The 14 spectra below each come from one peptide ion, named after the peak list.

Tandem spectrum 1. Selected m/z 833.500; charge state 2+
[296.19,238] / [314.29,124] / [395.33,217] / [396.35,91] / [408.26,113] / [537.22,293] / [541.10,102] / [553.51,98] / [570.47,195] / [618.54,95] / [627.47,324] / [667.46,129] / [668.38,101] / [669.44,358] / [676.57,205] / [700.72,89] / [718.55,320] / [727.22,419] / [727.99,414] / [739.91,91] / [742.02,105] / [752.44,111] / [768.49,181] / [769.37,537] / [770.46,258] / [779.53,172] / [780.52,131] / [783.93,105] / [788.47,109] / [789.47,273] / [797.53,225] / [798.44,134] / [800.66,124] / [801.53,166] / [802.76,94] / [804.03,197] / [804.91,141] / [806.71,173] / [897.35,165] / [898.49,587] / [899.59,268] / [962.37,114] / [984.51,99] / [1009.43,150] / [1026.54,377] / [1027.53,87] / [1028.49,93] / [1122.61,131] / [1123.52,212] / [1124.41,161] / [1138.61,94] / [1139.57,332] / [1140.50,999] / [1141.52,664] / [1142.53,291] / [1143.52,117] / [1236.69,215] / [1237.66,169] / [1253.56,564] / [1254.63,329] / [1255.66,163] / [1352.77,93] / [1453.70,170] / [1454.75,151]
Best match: VLTVINQTQK[+4.0251]ENLR[+6.0201]
Match confidence: almost certain, 99%
Competing matches: -
Chemical formula: C65[13C]6H122[2H]4N22O23
From protein: Large ribosomal subunit protein uL29 (RPL35, P42766)
Position in protein: 57-70
Peak annotations: 1140.50 y9, 1141.52 y9 M+1, 898.49 y7, 1253.56 y10, 727.22 y12++, 1026.54 y8, 669.44 y5, 1254.63 y10 M+1, 627.47 y10++, 718.55 y12-H2O++, 537.22 y4, 899.59 y7 M+1, 296.19 b3-H2O, 797.53 y6, 395.33 b4-H2O, 1236.69 y10-NH3, 1123.52 y9-NH3, 768.49 b7, 1453.70 y12, 1237.66 y10-NH3 M+1, 1124.41 y9-NH3 M+1, 1454.75 y12 M+1, 1009.43 y8-NH3, 798.44 y6 M+1, 1122.61 y9-H2O, 314.29 b3, 408.26 y3, 783.93 y13++, 1352.77 y11, 1027.53 y8 M+1

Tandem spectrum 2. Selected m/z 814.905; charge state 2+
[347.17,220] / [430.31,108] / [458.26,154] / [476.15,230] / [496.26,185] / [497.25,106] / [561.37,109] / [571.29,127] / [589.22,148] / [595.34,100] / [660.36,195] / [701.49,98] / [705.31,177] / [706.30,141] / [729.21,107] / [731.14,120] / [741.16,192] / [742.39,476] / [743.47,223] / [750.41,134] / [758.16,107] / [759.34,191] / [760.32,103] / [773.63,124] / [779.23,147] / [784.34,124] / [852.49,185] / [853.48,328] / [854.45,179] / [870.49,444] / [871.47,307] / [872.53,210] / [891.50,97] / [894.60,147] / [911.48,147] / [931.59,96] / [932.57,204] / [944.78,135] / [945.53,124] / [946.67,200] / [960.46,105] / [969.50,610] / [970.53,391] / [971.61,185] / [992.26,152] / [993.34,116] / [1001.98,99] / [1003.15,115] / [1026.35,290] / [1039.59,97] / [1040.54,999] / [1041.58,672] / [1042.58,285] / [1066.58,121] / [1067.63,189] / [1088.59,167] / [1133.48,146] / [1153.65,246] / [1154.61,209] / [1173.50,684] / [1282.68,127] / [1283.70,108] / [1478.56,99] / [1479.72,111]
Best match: C[+57.0215]GEEIAVQFVDMVK[+4.0251]
Match confidence: almost certain, 99%
Competing matches: -
Chemical formula: C70H109[2H]4N17O23S2
From protein: D-3-phosphoglycerate dehydrogenase (PHGDH, O43175)
Position in protein: 295-308
Peak annotations: 1040.54 y9, 1041.58 y9 M+1, 969.50 y8, 742.39 y6, 870.49 y7, 970.53 y8 M+1, 853.48 y7-NH3, 871.47 y7 M+1, 1153.65 y10, 476.15 b4, 743.47 y6 M+1, 347.17 b3, 1154.61 y10 M+1, 660.36 b6, 759.34 b7, 496.26 y4, 852.49 y7-H2O, 854.45 y7-NH3 M+1, 589.22 b5, 1133.48 b10, 1282.68 y11, 571.29 b5-H2O, 1479.72 b13 M+1, 1283.70 y11 M+1, 760.32 b7 M+1, 595.34 y5, 1478.56 b13

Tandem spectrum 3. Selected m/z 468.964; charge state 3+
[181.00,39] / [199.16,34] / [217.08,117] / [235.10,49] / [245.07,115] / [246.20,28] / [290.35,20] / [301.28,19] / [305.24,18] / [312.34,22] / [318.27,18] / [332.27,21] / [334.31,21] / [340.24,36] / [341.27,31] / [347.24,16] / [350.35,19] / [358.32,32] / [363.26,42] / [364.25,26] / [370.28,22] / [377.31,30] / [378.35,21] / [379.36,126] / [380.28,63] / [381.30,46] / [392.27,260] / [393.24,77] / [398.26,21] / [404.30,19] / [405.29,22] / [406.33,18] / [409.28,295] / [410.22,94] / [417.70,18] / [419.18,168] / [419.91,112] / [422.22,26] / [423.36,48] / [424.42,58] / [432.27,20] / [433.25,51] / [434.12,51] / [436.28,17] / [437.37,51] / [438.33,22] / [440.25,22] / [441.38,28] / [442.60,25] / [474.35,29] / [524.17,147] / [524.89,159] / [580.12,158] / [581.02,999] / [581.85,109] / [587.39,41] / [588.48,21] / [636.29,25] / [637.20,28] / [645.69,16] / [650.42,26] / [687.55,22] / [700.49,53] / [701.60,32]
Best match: DELLPHILPLLK[+4.0251]
Match confidence: almost certain, 99%
Competing matches: -
Chemical formula: C67H109[2H]4N15O17
From protein: Transportin-1 (TNPO1, Q92973)
Position in protein: 400-411
Peak annotations: 581.02 y10++, 419.18 y7++, 524.17 y9++, 217.08 a2, 245.07 b2, 700.49 y6, 587.39 y5, 377.31 y3, 474.35 y4, 588.48 y5 M+1

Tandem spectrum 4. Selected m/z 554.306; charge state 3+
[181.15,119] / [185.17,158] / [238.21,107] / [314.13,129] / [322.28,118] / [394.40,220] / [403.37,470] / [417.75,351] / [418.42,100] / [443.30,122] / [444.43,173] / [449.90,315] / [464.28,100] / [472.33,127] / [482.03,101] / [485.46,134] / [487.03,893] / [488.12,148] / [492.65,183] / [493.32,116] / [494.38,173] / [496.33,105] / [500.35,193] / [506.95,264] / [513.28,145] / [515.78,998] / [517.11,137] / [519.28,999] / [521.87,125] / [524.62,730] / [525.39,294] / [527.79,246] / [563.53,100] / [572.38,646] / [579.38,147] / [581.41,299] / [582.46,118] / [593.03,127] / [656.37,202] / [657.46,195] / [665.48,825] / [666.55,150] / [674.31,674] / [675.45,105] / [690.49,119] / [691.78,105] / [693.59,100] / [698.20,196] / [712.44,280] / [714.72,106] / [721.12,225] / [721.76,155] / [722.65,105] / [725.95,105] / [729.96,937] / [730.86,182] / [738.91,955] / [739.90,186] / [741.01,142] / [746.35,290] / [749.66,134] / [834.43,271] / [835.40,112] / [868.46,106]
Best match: ALEWLGADR[+6.0201]NEGR[+6.0201]R[+6.0201]
Match confidence: almost certain, 99%
Competing matches: -
Chemical formula: C51[13C]18H111N25O22
From protein: Serine/threonine-protein kinase mTOR (MTOR, P42345)
Position in protein: 152-165
Peak annotations: 738.91 y12++, 524.62 y9++, 674.31 y11++, 403.37 y6++, 449.90 y11+++, 581.41 y10++, 500.35 b4, 185.17 b2, 314.13 b3, 181.15 y1, 496.33 y8++

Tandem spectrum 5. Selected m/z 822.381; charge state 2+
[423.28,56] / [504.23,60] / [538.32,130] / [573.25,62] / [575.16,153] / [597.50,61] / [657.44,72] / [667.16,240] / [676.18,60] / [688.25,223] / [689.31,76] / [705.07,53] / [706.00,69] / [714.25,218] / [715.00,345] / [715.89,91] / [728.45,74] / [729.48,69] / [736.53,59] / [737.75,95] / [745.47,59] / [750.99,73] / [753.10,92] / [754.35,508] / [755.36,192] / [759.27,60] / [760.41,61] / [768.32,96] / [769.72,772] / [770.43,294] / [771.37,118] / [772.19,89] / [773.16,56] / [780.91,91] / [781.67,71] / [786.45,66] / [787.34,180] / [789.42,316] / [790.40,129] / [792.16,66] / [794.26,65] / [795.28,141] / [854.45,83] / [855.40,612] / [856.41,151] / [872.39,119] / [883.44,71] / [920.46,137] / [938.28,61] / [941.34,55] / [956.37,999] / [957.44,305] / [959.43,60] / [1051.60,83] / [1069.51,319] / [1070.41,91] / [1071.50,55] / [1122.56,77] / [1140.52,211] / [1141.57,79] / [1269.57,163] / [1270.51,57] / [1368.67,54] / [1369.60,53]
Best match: DC[+57.0215]VEALTTSEDIER[+6.0201]
Match confidence: almost certain, 99%
Competing matches: -
Chemical formula: C59[13C]6H108N18O29S
From protein: Telomere length regulation protein TEL2 homolog (TELO2, Q9Y4R8)
Position in protein: 517-530
Peak annotations: 956.37 y8, 855.40 y7, 754.35 y6, 1069.51 y9, 789.42 b7, 957.44 y8 M+1, 667.16 y5, 688.25 b6, 1140.52 y10, 755.36 y6 M+1, 1269.57 y11, 575.16 b5, 856.41 y7 M+1, 538.32 y4, 790.40 b7 M+1, 872.39 b8-H2O, 1070.41 y9 M+1, 1141.57 y10 M+1, 1122.56 y10-H2O, 689.31 b6 M+1, 959.43 b9-H2O, 504.23 b4, 1270.51 y11 M+1, 423.28 y3, 1368.67 y12, 1369.60 y12 M+1

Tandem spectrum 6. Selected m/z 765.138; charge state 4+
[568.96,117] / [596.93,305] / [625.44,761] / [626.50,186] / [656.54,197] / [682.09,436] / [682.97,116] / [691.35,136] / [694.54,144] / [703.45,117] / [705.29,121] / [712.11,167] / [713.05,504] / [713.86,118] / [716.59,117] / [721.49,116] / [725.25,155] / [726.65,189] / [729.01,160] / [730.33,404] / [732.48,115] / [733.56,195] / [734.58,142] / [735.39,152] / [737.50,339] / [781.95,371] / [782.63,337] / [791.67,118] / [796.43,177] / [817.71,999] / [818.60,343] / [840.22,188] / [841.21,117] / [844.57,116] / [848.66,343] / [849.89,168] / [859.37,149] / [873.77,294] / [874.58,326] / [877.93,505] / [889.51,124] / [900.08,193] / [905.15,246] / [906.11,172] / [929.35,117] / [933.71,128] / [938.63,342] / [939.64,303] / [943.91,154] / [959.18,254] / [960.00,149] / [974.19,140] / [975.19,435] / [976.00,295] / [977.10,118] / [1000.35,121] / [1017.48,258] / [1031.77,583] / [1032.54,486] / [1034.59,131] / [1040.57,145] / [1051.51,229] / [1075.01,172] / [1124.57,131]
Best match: R[+10.0083]LEASDGGLDSAELAAELGM[+15.9949]EHQAVVGAVK[+8.0142]
Match confidence: highly likely, 90%
Competing matches: -
Chemical formula: C115[13C]12H211N31[15N]6O47S
From protein: Phenylalanine--tRNA ligase alpha subunit (FARSA, Q9Y285)
Position in protein: 13-42
Peak annotations: 817.71 y16++, 625.44 y12++, 713.05 b14++, 682.09 y13++ or b6, 781.95 y15++, 848.66 b17++, 938.63 y18++, 596.93 y11++, 1017.48 y20++, 905.15 b18++, 656.54 b13++, 796.43 b8, 1075.01 y21++, 974.19 y19++, 933.71 b19++

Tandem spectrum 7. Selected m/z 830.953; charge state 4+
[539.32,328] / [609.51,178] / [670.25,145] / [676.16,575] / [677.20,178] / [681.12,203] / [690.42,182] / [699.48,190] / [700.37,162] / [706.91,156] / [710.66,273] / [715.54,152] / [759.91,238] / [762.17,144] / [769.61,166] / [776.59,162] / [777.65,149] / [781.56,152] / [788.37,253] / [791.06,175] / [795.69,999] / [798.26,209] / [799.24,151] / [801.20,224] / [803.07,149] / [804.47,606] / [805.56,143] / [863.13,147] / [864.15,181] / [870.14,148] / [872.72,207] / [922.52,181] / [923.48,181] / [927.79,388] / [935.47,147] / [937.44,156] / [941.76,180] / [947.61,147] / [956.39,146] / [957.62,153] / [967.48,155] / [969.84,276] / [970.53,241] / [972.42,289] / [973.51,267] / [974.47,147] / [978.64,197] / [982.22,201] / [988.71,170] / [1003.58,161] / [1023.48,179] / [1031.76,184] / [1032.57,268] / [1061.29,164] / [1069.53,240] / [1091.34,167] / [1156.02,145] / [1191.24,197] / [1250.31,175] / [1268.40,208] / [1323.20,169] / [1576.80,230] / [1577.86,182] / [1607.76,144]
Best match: LNSVQSSER[+6.0201]PLFLVHPIEGSTTVFHSLASR[+6.0201]
Match confidence: highly likely, 90%
Competing matches: -
Chemical formula: C135[13C]12H234N42O45
From protein: Fatty acid synthase (FASN, P49327)
Position in protein: 2234-2263
Peak annotations: 795.69 y15-H2O++ or y15-NH3++, 804.47 y15++, 676.16 y6, 539.32 y5, 1576.80 b14, 1268.40 y12, 872.72 y16++, 1191.24 b22-H2O++, 699.48 y13++, 1577.86 b14 M+1, 922.52 y8 or y17++, 1023.48 y9, 677.20 y6 M+1, 609.51 b11++ or y17-H2O+++, 1323.20 b24++, 1607.76 y15

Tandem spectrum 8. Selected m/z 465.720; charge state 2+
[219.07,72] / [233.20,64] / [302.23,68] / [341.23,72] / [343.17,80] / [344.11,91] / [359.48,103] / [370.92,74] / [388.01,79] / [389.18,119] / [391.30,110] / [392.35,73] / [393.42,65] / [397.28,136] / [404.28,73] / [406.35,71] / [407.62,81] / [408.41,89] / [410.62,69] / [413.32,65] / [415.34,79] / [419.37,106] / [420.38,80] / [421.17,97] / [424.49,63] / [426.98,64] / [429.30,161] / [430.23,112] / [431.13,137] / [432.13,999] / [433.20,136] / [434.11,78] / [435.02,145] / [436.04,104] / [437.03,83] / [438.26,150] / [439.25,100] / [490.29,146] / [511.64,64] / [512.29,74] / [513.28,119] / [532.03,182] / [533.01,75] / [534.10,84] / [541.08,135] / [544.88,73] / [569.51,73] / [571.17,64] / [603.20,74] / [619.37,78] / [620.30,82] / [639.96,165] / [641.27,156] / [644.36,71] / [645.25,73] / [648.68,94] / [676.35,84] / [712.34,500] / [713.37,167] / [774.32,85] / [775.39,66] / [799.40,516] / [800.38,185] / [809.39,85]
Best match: MSAEDIEK[+8.0142]
Match confidence: almost certain, 99%
Competing matches: -
Chemical formula: C31[13C]6H63N7[15N]2O16S
Peak annotations: 799.40 y7, 712.34 y6, 800.38 y7 M+1, 713.37 y6 M+1, 641.27 y5, 397.28 y3, 534.10 b5, 512.29 y4, 219.07 b2

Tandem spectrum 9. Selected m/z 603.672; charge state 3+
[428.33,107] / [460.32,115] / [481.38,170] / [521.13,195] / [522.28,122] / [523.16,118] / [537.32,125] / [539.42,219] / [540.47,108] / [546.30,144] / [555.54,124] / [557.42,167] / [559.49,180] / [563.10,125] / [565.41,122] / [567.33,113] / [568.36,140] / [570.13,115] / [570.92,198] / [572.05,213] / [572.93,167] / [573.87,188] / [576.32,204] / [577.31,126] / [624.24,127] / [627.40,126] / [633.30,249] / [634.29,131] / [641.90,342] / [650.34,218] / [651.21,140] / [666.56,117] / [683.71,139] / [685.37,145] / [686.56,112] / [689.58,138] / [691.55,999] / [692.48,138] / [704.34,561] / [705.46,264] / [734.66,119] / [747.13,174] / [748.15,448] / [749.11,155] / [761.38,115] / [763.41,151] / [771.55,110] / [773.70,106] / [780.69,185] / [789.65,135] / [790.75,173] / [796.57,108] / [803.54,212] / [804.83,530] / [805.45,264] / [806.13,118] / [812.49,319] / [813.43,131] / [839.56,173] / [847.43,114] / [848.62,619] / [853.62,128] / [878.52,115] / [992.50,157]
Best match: ISNIVIK[+8.0142]DDVASEVYK[+8.0142]
Match confidence: almost certain, 99%
Competing matches: -
Chemical formula: C68[13C]12H133N15[15N]4O27
From protein: GPI-anchor transamidase component PIGS (PIGS, Q96S52)
Position in protein: 452-467
Peak annotations: 691.55 y12++, 848.62 y15++, 704.34 y6, 804.83 y14++, 748.15 y13++, 641.90 y11++, 705.46 y6 M+1, 633.30 y5, 803.54 y7, 546.30 y4, 634.29 y5 M+1, 428.33 b4

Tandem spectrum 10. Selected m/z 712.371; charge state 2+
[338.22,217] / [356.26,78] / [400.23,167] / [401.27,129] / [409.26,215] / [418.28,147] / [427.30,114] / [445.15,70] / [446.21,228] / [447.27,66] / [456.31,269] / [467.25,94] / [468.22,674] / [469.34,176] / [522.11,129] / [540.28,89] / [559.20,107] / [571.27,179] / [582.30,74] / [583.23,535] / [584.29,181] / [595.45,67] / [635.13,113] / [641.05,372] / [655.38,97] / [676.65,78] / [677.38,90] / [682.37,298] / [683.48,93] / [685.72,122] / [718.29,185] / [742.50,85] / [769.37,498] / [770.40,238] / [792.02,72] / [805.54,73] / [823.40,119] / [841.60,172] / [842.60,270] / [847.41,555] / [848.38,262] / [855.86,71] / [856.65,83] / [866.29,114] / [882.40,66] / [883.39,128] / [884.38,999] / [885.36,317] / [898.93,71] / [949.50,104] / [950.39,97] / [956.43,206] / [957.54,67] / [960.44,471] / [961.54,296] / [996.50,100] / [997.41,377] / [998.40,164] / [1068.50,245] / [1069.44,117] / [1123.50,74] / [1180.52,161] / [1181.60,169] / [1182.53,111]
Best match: ELLALDSVDPEGR[+10.0083]
Match confidence: almost certain, 99%
Competing matches: -
Chemical formula: C54[13C]6H100N12[15N]4O23
From protein: BAG family molecular chaperone regulator 3 (BAG3, O95817)
Position in protein: 461-473
Peak annotations: 884.38 y8, 468.22 y4, 583.23 y5, 769.37 y7, 997.41 y9, 885.36 y8 M+1, 682.37 y6, 1068.50 y10, 770.40 y7 M+1, 338.22 b3-H2O, 409.26 b4-H2O, 956.43 b9, 584.29 y5 M+1, 469.34 y4 M+1, 1181.60 y11, 998.40 y9 M+1, 823.40 b8-H2O, 1069.44 y10 M+1, 427.30 b4, 655.38 b6, 683.48 y6 M+1, 540.28 b5, 742.50 b7, 356.26 b3, 582.30 y11-H2O++, 957.54 b9 M+1

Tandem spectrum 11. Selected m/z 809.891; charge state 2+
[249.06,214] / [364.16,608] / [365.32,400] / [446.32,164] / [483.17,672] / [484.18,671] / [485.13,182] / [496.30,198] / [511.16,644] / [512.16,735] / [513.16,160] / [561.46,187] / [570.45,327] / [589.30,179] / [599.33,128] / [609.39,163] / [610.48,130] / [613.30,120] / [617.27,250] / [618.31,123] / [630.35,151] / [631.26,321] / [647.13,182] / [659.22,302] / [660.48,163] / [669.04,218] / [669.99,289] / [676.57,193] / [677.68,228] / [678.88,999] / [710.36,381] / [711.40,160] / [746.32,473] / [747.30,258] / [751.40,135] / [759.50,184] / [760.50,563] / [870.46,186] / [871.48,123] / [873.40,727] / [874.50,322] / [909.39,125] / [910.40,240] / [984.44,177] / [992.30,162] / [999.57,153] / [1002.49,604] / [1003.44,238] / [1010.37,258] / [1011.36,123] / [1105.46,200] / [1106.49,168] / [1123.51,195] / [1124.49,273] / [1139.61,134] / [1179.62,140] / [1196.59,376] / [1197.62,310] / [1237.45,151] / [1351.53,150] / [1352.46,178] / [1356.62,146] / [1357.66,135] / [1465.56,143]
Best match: VYC[+57.0215]GHEYTINNLK[+8.0142]
Match confidence: almost certain, 99%
Competing matches: -
Chemical formula: C65[13C]6H107N17[15N]2O22S
From protein: Hydroxyacylglutathione hydrolase, mitochondrial (HAGH, Q16775)
Position in protein: 217-229
Peak annotations: 678.88 y11++, 873.40 y7, 364.16 y3-H2O, 1002.49 y8, 760.50 y12++, 746.32 b6, 710.36 y6, 1196.59 y10, 570.45 y9++, 874.50 y7 M+1, 1197.62 y10 M+1, 1010.37 b8, 747.30 b6 M+1, 617.27 b5, 1003.44 y8 M+1, 1105.46 b9-H2O, 496.30 y4, 1123.51 b9, 589.30 a5, 1106.49 b9-H2O M+1, 609.39 y5, 992.30 b8-H2O, 711.40 y6 M+1, 1237.45 b10, 1351.53 b11, 1356.62 y11, 1357.66 y11 M+1, 1139.61 y9, 909.39 b7, 618.31 b5 M+1, 1011.36 b8 M+1

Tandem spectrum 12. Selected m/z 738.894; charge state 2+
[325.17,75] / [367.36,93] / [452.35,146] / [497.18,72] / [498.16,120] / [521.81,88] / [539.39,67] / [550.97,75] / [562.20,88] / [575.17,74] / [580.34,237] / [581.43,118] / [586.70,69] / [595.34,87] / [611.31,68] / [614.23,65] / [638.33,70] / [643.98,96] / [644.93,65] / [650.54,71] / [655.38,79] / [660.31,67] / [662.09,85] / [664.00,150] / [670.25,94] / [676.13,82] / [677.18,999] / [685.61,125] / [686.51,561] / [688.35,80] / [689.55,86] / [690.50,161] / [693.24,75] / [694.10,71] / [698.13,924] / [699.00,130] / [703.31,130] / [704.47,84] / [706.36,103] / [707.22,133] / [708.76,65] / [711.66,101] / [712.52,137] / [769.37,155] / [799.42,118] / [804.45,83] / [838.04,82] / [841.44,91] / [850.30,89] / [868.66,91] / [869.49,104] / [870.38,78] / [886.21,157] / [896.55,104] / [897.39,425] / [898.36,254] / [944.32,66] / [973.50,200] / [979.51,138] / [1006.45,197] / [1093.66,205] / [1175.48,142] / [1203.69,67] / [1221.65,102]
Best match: SR[+10.0083]EDLSAQPVQTK[+8.0142]
Match confidence: almost certain, 99%
Competing matches: -
Chemical formula: C48[13C]12H103N13[15N]6O23
From protein: Tight junction protein 1 (TJP1, Q07157)
Position in protein: 617-629
Peak annotations: 698.13 b6, 686.51 y12-H2O++, 897.39 b8, 898.36 b8 M+1, 580.34 y5, 1093.66 b10, 769.37 b7, 979.51 y9, 699.00 b6 M+1, 498.16 b4, 581.43 y5 M+1, 1221.65 b11, 611.31 b5, 1203.69 b11-H2O

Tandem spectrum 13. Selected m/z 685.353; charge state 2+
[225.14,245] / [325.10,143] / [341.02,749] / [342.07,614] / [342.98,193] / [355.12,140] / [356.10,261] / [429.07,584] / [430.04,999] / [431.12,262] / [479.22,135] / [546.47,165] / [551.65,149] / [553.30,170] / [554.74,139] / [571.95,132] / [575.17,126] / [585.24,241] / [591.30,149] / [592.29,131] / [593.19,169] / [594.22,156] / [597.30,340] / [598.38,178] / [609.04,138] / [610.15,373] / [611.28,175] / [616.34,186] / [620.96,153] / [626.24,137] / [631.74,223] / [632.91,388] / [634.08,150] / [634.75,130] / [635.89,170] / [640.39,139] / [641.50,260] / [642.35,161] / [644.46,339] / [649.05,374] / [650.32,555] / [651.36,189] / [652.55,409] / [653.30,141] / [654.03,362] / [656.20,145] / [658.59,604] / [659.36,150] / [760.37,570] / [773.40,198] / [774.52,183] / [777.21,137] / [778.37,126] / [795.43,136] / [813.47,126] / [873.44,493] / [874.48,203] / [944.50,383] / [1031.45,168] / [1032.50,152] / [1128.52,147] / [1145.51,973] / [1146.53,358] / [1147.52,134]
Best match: SHNSALYSQVQK[+8.0142]
Match confidence: almost certain, 99%
Competing matches: -
Chemical formula: C52[13C]6H92N16[15N]2O20
From protein: Docking protein 1 (DOK1, Q99704)
Position in protein: 443-454
Peak annotations: 1145.51 y10, 760.37 y6, 873.44 y7, 944.50 y8, 610.15 b6, 1146.53 y10 M+1, 597.30 y5, 225.14 b2, 874.48 y7 M+1, 773.40 b7, 598.38 y5 M+1, 611.28 b6 M+1, 593.19 b6-NH3, 1031.45 y9, 1128.52 y10-NH3, 479.22 b5-H2O

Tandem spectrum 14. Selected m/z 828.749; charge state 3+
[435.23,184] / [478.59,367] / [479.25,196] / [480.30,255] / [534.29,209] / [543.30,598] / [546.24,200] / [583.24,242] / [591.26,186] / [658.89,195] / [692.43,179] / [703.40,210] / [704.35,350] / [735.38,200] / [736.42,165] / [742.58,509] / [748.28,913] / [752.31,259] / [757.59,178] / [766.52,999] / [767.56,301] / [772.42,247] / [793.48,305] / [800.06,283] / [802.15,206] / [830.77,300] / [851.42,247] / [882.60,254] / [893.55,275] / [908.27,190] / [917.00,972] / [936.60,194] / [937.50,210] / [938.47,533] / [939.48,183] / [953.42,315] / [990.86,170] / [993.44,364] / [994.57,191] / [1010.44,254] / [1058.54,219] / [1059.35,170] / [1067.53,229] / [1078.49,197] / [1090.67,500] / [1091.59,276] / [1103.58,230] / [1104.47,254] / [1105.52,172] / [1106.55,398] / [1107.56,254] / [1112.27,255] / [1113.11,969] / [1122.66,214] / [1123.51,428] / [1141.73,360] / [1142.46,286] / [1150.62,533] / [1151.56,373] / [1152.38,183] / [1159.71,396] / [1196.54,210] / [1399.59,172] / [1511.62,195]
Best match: QLPFR[+10.0083]GDEGIFEESFIEER[+10.0083]R[+10.0083]
Match confidence: almost certain, 99%
Competing matches: -
Chemical formula: C91[13C]18H164N18[15N]12O35
From protein: Sorting nexin-12 (SNX12, Q9UMY4)
Position in protein: 101-120
Peak annotations: 766.52 y12++, 917.00 y15++, 543.30 y8++, 938.47 b16++, 1150.62 b19++, 1123.51 b10, 1141.73 b19-H2O++, 953.42 b8, 830.77 y13++, 480.30 y3, 1010.44 b9, 851.42 y6-H2O, 1067.53 b18++ or y8-H2O, 1058.54 b18-H2O++, 1196.54 y9-H2O, 591.26 y4-H2O, 435.23 y6++, 757.59 y12-H2O++, 1399.59 b12

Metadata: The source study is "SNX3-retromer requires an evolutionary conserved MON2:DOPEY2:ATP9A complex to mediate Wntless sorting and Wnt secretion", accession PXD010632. Species sampled: Homo sapiens. Sample details: strain: RPE-1; material: cell lysate; extract: GFP nanotrap immunoprecipitation; silac channels: GFP (light), GFP-SNX3 (medium), GFP-SNX12 (heavy). Peptides were generated by digestion with trypsin. Note that the data were acquired on LTQ Orbitrap Velos with CID fragmentation. Low-resolution MS/MS; allow 0.5 m/z on fragment masses.